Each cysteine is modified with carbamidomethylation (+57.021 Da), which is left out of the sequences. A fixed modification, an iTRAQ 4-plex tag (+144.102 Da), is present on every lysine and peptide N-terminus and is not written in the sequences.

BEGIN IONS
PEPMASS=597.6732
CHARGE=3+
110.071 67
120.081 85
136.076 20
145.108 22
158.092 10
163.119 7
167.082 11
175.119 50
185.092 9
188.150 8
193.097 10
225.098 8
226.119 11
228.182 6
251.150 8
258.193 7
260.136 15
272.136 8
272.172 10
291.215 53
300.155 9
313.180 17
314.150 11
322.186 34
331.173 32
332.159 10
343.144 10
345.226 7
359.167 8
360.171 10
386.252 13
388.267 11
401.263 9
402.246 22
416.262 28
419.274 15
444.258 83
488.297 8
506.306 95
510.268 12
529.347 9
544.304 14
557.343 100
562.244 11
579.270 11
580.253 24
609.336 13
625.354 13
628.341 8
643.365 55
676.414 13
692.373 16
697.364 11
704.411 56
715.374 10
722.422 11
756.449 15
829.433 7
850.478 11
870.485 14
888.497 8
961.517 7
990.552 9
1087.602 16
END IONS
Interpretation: DAILFPSFIHSQK
Conf.: 70%
Could also be: DALLFPSFIHSQK (prob. 30%)
Interpreted peaks under the best match: Imm-H = 110.071 | Imm-F = 120.081 | tag ion = 145.108 | PS-18 internal = 167.082 | PS internal = 185.092 | HS internal = 225.098 | IH internal = 251.150 | b1 = 260.136 | y1 = 291.215 | y4-18^2 = 313.180 | FPS-18 internal = 314.150 | y4^2 = 322.186 | b2 = 331.173 | FPS internal = 332.159 | y2-18 = 401.263 | y2-17 = 402.246 | a3 = 416.262 | y2 = 419.274 | b3 = 444.258 | y3-18 = 488.297 | y3 = 506.306 | a4 = 529.347 | y8^2 = 544.304 | b4 = 557.343 | y4-18 = 625.354 | y4 = 643.365 | a5 = 676.414 | b5 = 704.411 | y5 = 756.449 | b7-18 = 870.485 | b7 = 888.497 | y7 = 990.552 | y8 = 1087.602

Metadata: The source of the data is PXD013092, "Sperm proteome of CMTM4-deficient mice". Sample: Mus musculus. Sample details: material: sperm; itraq mix: Cmtm4 knockout and wild type. The digest was prepared with trypsin. The instrument in this experiment was Q Exactive.